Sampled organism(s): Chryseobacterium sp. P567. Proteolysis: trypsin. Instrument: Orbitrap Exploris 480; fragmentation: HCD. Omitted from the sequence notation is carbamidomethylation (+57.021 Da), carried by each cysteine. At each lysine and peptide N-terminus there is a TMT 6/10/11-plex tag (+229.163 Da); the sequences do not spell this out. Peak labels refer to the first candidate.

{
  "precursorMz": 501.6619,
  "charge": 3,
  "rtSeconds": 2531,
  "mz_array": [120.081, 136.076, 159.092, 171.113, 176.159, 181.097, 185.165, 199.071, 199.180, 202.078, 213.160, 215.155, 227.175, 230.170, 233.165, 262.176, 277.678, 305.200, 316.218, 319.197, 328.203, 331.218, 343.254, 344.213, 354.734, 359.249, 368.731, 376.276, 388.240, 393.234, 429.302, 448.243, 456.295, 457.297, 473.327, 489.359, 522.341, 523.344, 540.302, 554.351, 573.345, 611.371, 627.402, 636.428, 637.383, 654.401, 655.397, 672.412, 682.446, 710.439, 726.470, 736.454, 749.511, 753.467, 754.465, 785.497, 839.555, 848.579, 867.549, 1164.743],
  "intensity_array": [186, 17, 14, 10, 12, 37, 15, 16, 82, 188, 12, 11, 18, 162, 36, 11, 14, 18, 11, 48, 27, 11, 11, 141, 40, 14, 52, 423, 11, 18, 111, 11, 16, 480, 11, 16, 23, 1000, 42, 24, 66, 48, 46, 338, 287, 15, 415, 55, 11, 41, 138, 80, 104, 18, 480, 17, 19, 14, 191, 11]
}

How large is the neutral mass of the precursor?
Result 1501.964 Da; calc: (m/z − 1.00728) × 3.

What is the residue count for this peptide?
The peptide has 9 residues.

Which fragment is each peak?
376.276: y1 | 523.344: y2 | 262.176: y2²⁺ | 636.428: y3 | 749.511: y4 | 848.579: y5 | 344.213: b1 | 457.297: b2 | 554.351: b3 | 655.397: b4 | 754.465: b5 | 867.549: b6 | 359.249: y1-NH3 | 637.383: b4-H2O | 736.454: b5-H2O | 316.218: a1 | 429.302: a2 | 627.402: a4 | 726.470: a5 | 839.555: a6 | 185.165: internal VL-CO | 199.180: internal LI-CO | 213.160: internal VL | 227.175: internal LI | 120.081: immonium F | 230.170: cleaved tag

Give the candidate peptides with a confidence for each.
NIPTVLIFK
Chance of being right: 0.99

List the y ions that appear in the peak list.
y1, y2, y3, y4 and y5.

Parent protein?
Thioredoxin (trxA, A0A1Z3VXB4, Chryseobacterium indologenes), residues 72 to 80; number of other genes with the same peptide: 2.